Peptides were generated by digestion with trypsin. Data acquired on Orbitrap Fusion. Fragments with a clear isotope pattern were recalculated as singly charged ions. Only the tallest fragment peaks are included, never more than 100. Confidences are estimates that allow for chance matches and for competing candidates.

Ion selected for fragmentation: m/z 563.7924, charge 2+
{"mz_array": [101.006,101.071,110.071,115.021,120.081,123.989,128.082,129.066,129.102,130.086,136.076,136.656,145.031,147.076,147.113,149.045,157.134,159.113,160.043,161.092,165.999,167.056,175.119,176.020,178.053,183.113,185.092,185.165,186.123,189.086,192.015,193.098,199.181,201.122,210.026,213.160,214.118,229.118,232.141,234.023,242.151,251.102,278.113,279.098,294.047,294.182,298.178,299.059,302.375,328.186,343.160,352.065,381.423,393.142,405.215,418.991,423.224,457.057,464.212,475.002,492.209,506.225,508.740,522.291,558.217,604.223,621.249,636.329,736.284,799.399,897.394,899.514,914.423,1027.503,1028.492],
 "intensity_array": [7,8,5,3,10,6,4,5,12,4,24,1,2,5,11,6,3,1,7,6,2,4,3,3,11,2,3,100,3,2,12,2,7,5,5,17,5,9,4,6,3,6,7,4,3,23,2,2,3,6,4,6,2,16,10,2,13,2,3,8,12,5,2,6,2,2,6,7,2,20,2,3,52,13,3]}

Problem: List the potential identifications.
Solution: VLDYNVEFK
Confidence in the match: 0.99

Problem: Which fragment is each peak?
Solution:
120.081 → imm. F
129.102 → y(1)-H2O
130.086 → y(1)-NH3
136.076 → imm. Y
147.113 → y(1)
185.165 → a(2)
186.123 → internal-NV-CO
201.122 → internal-LD-CO
213.160 → b(2)
214.118 → internal-NV
229.118 → internal-LD
251.102 → internal-DY-CO
278.113 → internal-YN
279.098 → internal-DY
294.182 → y(2)
328.186 → b(3)
343.160 → internal-NVE
393.142 → internal-DYN
405.215 → y(3)-H2O
423.224 → y(3)
492.209 → internal-DYNV
506.225 → internal-LDYN
522.291 → y(4)
636.329 → y(5)
799.399 → y(6)
897.394 → y(7)-NH3
914.423 → y(7)
1027.503 → y(8)

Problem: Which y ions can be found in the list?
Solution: y1, y2, y3, y4, y5, y6, y7 and y8.